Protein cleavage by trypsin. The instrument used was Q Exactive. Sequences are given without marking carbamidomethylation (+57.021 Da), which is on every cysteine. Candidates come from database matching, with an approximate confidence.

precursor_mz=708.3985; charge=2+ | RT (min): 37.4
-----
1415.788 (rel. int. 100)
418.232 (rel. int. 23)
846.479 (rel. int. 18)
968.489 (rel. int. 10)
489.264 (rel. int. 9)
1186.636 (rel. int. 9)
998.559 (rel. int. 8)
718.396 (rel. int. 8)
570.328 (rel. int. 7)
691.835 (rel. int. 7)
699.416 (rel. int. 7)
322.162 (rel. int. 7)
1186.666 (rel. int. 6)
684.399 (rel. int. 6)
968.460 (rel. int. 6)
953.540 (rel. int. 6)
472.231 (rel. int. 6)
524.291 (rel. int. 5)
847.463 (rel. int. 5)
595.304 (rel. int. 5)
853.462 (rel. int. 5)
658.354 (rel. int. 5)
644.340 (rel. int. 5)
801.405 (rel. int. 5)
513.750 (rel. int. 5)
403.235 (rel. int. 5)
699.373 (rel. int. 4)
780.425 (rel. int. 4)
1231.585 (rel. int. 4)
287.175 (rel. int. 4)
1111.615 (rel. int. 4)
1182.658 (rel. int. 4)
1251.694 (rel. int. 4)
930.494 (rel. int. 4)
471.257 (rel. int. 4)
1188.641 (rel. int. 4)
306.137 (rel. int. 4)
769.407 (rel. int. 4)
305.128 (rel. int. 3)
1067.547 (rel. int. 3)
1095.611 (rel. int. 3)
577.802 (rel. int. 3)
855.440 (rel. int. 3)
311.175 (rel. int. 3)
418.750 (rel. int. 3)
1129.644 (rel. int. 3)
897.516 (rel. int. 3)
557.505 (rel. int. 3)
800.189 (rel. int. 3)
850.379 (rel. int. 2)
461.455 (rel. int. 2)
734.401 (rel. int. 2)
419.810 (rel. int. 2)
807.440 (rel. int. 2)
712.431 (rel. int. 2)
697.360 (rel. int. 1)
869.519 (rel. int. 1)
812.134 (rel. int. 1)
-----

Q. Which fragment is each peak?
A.
ion	m/z
b3	287.175
y4	418.232
b5	471.257
y5-NH3	472.231
y5	489.264
b6	570.328
b7-H2O	699.373
y7	699.416
y8	846.479
b10	998.559
b11	1095.611
y11-H2O	1111.615
y11	1129.644
b12	1182.658
y12	1186.636
b13-H2O	1251.694
precursor	1415.788

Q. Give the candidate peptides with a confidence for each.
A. TKGPSVFPLAPSSK
Confidence: 99%
Other contenders: nothing close

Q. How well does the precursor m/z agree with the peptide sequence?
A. The theoretical value, m/z 708.3983, yields a relative error of +0.3 ppm.